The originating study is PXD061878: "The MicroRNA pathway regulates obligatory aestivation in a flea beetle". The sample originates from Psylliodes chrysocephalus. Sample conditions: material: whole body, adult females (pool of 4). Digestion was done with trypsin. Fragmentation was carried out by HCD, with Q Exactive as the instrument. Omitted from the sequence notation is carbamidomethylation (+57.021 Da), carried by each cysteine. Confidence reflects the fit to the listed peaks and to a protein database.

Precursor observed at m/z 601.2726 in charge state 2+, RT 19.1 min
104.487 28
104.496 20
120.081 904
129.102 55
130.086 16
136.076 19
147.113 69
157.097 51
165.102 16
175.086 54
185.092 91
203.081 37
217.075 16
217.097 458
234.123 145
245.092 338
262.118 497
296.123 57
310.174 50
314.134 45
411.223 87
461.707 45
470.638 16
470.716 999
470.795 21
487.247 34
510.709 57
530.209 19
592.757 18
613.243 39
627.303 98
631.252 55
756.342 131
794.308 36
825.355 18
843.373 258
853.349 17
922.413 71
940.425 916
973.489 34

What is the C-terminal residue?
Lysine, written K.

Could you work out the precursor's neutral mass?
(m/z − 1.00728) × 2 = 1200.531 Da.

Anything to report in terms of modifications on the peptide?
No, nothing to report.

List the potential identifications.
FNPSESETYK [0.99]

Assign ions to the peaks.
immonium F 120.081
y1-H2O 129.102
y1-NH3 130.086
immonium Y 136.076
y1 147.113
internal PS-CO 157.097
internal PS 185.092
a2 234.123
b2-NH3 245.092
b2 262.118
internal PSE-H2O 296.123
y2 310.174
internal PSE 314.134
y3 411.223
y8-H2O++ 461.707
y8++ 470.716
internal PSESE 530.209
p-NH3++ 592.757
y5 627.303
internal PSESET 631.252
y6 756.342
y7-H2O 825.355
y7 843.373
y8-H2O 922.413
y8 940.425

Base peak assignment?
The identity of the m/z 470.716 peak is y8++: the last 8 residues (PSESETYK), charge 2+.

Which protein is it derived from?
PDZ domain-containing protein (PSYICH_LOCUS9258, A0A9P0GFR4), residues 272 to 281.

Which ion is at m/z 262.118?
m/z 262.118 is b2: the first 2 residues (FN), charge 1+.

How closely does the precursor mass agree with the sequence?
The error is +0.6 ppm relative to the theoretical m/z of 601.2722.